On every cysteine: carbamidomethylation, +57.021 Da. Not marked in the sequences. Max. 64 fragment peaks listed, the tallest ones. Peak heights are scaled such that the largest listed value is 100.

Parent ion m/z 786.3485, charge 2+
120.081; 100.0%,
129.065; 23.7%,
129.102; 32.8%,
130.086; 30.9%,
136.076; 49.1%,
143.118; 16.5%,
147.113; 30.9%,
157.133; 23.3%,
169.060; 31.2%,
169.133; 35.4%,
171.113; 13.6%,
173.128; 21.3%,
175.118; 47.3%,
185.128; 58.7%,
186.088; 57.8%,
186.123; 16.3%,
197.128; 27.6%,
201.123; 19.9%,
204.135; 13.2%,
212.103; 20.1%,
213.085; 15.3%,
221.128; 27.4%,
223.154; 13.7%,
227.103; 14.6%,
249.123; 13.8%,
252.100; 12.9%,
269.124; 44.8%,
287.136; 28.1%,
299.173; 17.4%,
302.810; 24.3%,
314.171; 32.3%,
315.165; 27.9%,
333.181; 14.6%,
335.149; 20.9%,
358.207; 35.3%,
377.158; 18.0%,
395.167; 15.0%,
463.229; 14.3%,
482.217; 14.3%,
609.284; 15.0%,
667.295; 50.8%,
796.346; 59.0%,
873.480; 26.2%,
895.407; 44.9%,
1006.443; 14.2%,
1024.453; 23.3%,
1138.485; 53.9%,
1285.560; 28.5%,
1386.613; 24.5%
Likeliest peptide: GQTFNEVENAFCR [0.99]
PTMs: only the fixed ones | Formula: C66H98N20O23S | Bond coverage: 10 of 12 | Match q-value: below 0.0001 | Protein match: Tellurite resistance protein (terZ, B4EW76) | Organism: Proteus mirabilis | Measured neutral mass: 1570.682 Da
Marked peaks:
120.081,imm. F
169.060,b(2)-17
175.118,y(1)
186.088,b(2)
221.128,internal TF-28
249.123,internal TF
269.124,b(3)-18
287.136,b(3)
335.149,y(2)
482.217,y(3)
667.295,y(5)
796.346,y(6)
895.407,y(7)
1006.443,y(8)-18
1024.453,y(8)
1138.485,y(9)
1285.560,y(10)
1386.613,y(11)

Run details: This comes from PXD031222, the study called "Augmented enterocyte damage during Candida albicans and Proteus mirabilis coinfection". Species listed for the study: Candida albicans and Proteus mirabilis HI4320. Experimental condition: strain: HI4320; medium: KBM cell culture medium; treatment: none (unconditioned medium); time: 5 h. The protein sample was treated with trypsin for digestion. Analysis was carried out on Q Exactive HF.